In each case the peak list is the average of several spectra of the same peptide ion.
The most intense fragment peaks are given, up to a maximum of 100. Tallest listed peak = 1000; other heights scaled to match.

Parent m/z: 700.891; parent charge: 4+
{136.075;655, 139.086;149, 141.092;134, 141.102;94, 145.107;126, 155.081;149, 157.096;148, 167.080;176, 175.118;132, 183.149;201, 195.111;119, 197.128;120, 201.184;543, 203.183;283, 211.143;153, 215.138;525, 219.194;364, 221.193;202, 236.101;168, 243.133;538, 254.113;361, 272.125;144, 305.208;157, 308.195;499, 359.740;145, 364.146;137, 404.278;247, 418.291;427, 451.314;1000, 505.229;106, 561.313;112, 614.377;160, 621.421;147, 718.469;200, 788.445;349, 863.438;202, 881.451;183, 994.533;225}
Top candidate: (itraq8)-VSTDSSLLTTLTFDEPAPGLK(itraq8)
Posterior probability: 90%
Not ruled out: n/a
Modified residues: an iTRAQ 8-plex tag on the N-terminus and an iTRAQ 8-plex tag on K21 | Molecular formula: C111[13C]14H206N28[15N]2O41 | Monoisotopic mass: 2799.5367 Da | Share of listed intensity explained: 27% | Bonds covered: 6 of 20 | Order not fixed by the main ion series: S2-S6, L8-A17, G19-L20
Peak annotations: 305.208 = intact tag | 359.740 = y(4)++ | 364.146 = int TFD | 404.278 = b(1) | 451.314 = y(1) | 621.421 = y(3) | 718.469 = y(4) | 863.438 = b(6)-H2O | 881.451 = b(6) | 994.533 = b(7)

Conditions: Sample origin: Arabidopsis thaliana. Fragmentation type: HCD.